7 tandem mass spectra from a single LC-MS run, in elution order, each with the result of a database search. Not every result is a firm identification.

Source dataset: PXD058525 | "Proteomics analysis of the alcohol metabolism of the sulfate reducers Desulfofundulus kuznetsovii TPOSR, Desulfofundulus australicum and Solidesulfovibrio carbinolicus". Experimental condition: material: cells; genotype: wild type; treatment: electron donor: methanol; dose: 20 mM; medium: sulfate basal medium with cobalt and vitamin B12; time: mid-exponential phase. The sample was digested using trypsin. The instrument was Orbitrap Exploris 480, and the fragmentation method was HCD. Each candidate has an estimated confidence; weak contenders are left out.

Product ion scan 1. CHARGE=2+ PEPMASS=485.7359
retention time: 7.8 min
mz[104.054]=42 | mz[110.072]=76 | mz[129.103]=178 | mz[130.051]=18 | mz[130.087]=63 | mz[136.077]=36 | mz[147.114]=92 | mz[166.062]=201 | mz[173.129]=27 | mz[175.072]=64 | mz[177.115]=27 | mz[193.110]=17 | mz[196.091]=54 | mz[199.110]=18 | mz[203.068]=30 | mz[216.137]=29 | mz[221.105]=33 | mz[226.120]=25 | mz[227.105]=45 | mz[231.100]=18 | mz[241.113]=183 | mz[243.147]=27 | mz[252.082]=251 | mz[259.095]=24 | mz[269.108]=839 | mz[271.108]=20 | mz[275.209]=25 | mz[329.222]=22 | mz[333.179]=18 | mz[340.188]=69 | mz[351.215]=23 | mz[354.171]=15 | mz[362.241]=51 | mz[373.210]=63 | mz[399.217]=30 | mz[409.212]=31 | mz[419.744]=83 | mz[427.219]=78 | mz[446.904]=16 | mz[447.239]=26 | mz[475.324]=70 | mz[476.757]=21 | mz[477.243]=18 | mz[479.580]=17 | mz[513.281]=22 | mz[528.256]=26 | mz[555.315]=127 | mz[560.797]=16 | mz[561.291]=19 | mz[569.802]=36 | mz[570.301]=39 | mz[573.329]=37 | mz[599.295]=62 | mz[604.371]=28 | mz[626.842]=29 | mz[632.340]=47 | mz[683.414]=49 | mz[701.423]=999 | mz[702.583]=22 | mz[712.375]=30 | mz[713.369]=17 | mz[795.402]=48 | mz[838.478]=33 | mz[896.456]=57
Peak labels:
399.22: y3
528.26: y4
599.30: y5
712.38: y6
259.10: b2
354.17: b3-18
231.10: a2
110.07: imm(H)
What it could be:
* EELAESHR (90%)
Molecular formula: C39H63N13O16; Calculated monoisotopic mass: 969.4516 Da; Mass error: +5.8 ppm; Bonds covered: 4 of 7; Measured neutral mass: 969.457 Da

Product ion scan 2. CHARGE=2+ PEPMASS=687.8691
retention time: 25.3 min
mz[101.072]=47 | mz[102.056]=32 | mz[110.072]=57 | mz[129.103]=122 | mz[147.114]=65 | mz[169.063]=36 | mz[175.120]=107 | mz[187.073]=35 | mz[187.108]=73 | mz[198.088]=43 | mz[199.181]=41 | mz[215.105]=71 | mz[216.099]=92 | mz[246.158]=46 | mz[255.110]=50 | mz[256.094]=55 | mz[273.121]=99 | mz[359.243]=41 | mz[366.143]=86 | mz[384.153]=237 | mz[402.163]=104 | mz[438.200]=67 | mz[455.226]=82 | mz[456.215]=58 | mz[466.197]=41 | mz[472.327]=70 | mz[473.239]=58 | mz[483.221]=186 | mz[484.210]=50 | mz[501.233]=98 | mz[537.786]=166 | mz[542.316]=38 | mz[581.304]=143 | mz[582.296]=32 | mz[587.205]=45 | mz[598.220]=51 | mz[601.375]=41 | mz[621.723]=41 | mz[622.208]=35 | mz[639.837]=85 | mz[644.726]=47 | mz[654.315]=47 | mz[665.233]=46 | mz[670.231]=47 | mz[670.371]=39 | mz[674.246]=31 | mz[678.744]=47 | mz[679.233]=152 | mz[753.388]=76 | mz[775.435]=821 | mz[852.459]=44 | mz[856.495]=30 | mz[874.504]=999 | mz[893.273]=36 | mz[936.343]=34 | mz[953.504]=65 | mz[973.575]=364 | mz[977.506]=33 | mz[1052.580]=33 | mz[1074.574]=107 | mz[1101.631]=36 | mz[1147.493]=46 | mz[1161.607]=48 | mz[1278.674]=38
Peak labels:
175.12: y1
246.16: y2
359.24: y3
472.33: y4
601.38: y5
775.44: y7
874.50: y8
973.58: y9
1101.63: y10
187.07: b2
402.16: b4
501.23: b5
856.50: y8-18
542.32: y10-18^2
169.06: b2-18
256.09: b3-18
384.15: b4-18
483.22: b5-18
484.21: b5-17
582.30: b6-18
102.06: a1
473.24: a5
187.11: int(VS)
198.09: int(SQ-18)
216.10: int(SQ)
255.11: int(GSQ-18)
273.12: int(GSQ)
101.07: imm(Q)
What it could be:
* EGSQVVSSELLAR (99%)
Molecular formula: C57H99N17O22; Calculated monoisotopic mass: 1373.7151 Da; Mass error: +6.2 ppm; Bonds covered: 10 of 12; Measured neutral mass: 1373.724 Da

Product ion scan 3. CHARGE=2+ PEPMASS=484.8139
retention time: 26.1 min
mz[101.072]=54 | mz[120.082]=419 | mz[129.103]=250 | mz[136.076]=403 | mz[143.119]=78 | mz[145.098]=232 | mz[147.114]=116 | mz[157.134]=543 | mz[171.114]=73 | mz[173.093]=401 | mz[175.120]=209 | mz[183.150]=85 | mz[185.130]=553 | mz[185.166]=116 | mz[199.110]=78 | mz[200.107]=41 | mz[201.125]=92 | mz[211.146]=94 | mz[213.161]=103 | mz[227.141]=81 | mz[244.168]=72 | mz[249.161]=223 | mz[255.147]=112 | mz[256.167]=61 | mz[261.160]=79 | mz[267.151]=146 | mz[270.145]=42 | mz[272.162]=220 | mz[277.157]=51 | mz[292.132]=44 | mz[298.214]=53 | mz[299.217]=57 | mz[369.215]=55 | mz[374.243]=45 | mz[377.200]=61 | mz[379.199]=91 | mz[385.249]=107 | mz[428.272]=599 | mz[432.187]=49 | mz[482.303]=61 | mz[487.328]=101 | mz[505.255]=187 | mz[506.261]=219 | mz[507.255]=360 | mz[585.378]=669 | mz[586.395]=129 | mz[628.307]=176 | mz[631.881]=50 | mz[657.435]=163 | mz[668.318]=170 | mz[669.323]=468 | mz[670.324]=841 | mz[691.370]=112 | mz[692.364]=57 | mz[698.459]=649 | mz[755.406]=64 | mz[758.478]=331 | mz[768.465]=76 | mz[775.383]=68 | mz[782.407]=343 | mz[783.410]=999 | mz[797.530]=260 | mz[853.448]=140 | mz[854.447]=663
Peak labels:
147.11: y1
261.16: y2
374.24: y3
487.33: y4
244.17: y4^2
586.40: y5
657.44: y6
758.48: y7
428.27: y8^2
211.15: b2
482.30: b5
129.10: y1-18
183.15: a2
What it could be:
* LPTAVLLNK (90%)
Molecular formula: C45H81N11O12; Calculated monoisotopic mass: 967.6066 Da; Mass error: +6.8 ppm; Bonds covered: 8 of 8; Measured neutral mass: 967.613 Da

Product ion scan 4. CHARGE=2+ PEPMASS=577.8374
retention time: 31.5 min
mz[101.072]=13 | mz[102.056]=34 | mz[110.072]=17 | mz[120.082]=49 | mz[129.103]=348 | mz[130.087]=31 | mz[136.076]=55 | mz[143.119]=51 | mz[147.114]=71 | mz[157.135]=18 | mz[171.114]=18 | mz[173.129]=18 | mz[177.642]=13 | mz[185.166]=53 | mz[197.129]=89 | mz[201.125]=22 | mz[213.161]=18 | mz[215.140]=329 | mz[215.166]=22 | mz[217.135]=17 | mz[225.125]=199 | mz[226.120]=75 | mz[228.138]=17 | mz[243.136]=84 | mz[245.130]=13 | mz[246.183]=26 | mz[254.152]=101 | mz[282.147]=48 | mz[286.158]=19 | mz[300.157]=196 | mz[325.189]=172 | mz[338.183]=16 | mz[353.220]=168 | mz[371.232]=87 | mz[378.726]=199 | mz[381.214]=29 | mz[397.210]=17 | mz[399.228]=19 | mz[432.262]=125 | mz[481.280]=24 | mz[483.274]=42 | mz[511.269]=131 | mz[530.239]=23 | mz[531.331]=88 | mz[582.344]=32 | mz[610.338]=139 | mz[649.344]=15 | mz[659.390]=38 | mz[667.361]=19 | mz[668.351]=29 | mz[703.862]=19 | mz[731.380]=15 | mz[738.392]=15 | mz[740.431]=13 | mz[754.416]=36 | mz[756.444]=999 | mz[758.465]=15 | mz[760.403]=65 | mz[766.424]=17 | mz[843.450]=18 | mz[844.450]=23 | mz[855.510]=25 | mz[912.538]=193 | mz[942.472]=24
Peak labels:
147.11: y1
246.18: y2
432.26: y3
531.33: y4
659.39: y5
756.44: y6
378.73: y6^2
855.51: y7
912.54: y8
243.14: b2
300.16: b3
399.23: b4
129.10: y1-18
130.09: y1-17
225.13: b2-18
282.15: b3-18
381.21: b4-18
102.06: a1
215.14: a2
371.23: a4
143.12: int(LG-28)
171.11: int(LG)
197.13: int(VP)
226.12: int(PQ)
254.15: int(GVP)
286.16: int(VW)
325.19: int(VPQ)
511.27: int(PQVW)
610.34: int(PQVWV)
101.07: imm(Q)
What it could be:
* ELGVPQVWVK (99%)
Molecular formula: C55H87N13O14; Calculated monoisotopic mass: 1153.6495 Da; Mass error: +9.3 ppm; Bonds covered: 8 of 9; Measured neutral mass: 1153.660 Da

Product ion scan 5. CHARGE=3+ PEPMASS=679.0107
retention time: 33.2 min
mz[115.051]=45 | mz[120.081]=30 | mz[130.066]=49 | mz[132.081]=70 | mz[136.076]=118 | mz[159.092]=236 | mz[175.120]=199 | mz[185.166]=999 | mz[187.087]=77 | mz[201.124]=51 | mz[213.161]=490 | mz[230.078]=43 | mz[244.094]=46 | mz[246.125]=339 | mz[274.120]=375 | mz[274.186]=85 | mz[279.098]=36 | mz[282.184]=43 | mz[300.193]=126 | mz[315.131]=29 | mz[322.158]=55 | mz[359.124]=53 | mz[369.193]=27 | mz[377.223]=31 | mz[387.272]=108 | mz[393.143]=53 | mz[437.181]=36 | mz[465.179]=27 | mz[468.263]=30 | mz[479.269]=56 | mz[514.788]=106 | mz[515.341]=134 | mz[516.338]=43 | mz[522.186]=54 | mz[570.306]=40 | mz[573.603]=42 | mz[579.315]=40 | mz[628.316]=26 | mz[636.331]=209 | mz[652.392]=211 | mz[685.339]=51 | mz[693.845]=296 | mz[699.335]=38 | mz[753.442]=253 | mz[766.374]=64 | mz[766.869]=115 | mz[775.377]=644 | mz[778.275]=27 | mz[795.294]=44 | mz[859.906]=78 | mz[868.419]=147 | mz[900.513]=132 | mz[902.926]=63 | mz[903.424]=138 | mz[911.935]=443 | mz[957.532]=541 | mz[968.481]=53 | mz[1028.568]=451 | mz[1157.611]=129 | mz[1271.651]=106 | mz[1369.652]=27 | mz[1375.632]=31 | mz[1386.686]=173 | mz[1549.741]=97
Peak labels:
175.12: y1
274.19: y2
387.27: y3
652.39: y5
753.44: y6
377.22: y6^2
900.51: y7
957.53: y8
479.27: y8^2
1028.57: y9
514.79: y9^2
1157.61: y10
579.32: y10^2
1271.65: y11
636.33: y11^2
1386.69: y12
693.85: y12^2
1549.74: y13
775.38: y13^2
868.42: y14^2
911.94: y15^2
968.48: y16^2
213.16: b2
300.19: b3
570.31: y10-18^2
1369.65: y12-17
685.34: y12-17^2
766.37: y13-18^2
766.87: y13-17^2
859.91: y14-17^2
902.93: y15-18^2
903.42: y15-17^2
282.18: b3-18
468.26: b4-18
185.17: a2
201.12: int(LS)
230.08: int(DN)
244.09: int(NE)
246.13: int(SW-28)
274.12: int(SW)
279.10: int(YD)
315.13: int(NEA)
359.12: int(DNE)
393.14: int(YDN)
437.18: int(SWY)
465.18: int(WYD)
522.19: int(YDNE)
120.08: imm(F)
136.08: imm(Y)
159.09: imm(W)
What it could be:
* VLSWYDNEAGFTHQLVR (99%)
Molecular formula: C93H135N25O27; Calculated monoisotopic mass: 2033.9959 Da; Mass error: +7.0 ppm; Bonds covered: 15 of 16; Measured neutral mass: 2034.010 Da

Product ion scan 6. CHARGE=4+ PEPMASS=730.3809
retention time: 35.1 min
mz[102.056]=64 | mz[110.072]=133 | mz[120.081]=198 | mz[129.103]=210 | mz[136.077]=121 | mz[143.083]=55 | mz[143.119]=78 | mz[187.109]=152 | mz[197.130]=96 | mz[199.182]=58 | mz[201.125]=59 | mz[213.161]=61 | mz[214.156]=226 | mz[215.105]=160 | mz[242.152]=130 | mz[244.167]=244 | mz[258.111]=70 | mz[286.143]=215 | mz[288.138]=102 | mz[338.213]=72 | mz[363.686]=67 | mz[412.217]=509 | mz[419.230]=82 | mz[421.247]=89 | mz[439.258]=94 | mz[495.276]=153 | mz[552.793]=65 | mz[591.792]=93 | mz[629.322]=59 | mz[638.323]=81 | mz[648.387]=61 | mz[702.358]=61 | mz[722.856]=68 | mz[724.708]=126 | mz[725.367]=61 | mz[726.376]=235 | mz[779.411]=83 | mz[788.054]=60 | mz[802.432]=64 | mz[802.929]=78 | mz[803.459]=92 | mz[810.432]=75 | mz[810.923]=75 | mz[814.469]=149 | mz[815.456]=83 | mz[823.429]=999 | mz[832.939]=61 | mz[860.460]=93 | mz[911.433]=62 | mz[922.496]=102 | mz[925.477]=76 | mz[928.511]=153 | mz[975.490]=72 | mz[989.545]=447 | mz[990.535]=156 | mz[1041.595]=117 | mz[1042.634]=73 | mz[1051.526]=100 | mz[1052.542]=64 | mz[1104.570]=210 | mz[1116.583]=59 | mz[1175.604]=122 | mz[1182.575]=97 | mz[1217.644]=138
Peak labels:
629.32: y5
726.38: y6
363.69: y6^2
823.43: y7
412.22: y7^2
922.50: y8
1051.53: y9
1182.58: y10
591.79: y10^2
242.15: b2
338.21: b3-17
439.26: b4-17
725.37: b13-18^2
810.43: b15-18^2
810.92: b15-17^2
860.46: b16-17^2
925.48: b17-18^2
214.16: a2
288.14: int(GVM)
102.06: imm(E)
110.07: imm(H)
What it could be:
* QLLTVAM(ox)TEHMPVIGVMEVPPHMVSR (50%)
* QLLTVAMTEHM(ox)PVIGVMEVPPHMVSR (35%)
Same sequence; the site is what is uncertain.
Measured neutral mass: 2917.494 Da

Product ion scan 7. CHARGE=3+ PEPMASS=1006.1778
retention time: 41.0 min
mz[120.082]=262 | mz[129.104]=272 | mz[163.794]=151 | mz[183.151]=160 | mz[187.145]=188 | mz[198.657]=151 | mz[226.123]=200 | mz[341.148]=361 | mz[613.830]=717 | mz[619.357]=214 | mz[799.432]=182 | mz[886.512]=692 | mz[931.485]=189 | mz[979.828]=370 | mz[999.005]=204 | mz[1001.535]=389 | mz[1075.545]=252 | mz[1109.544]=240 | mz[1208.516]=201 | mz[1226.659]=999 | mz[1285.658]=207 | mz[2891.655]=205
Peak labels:
619.36: y5
886.51: y8
1001.54: y9
1226.66: y11
613.83: y11^2
1075.55: b10
1285.66: b12
129.10: y1-18
341.15: int(PQD)
120.08: imm(F)
What it could be:
* IGENFTAKVDPLDENFPQDPAVEVMLK (60%)
Measured neutral mass: 3015.512 Da